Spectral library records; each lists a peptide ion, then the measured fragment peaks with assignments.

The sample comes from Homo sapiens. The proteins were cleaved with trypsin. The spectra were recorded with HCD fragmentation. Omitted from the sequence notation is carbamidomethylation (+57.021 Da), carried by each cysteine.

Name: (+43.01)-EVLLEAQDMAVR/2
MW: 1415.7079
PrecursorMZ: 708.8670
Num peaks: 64
102.0548 117 imm. E
105.1514 53
110.0711 120
111.0835 48
116.5971 43
120.0806 86
123.8363 44
127.8736 43
129.1019 54
130.0862 90
133.0429 62
136.0752 136
142.8592 46
143.1177 165 int(AV-CO)
145.0606 155 a(1)
147.1126 123
153.1818 43
166.7405 62
171.1127 55 int(AV)
173.0554 784 b(1)
173.1276 47
174.1441 49
175.1187 332 y(1)
199.1806 66
200.7033 48
201.1231 71
213.1593 87 int(VL)
228.6025 46
241.6665 44
244.0920 48 int(QD)
244.1288 103 a(2)
272.1239 999 b(2)
311.3146 46
313.4545 45
328.2001 56 y(3)-NH3
345.2241 73 y(3)
358.5544 49
385.2080 364 b(3)
420.7461 46
429.0889 53
476.2648 291 y(4)
484.7878 49
498.2904 72 b(4)
591.2853 82 y(5)
629.1340 59
719.3543 128 y(6)
726.5862 49
741.2477 44
790.3878 407 y(7)
822.3075 51
822.9567 53
824.3856 63
847.1947 43
875.2500 58
911.8693 91
919.4304 462 y(8)
1032.5117 445 y(9)
1079.4219 47
1145.5945 90 y(10)
1166.6703 50
1171.0236 51
1247.7660 52
1271.9467 45
1290.4069 46
Confidence in the match: high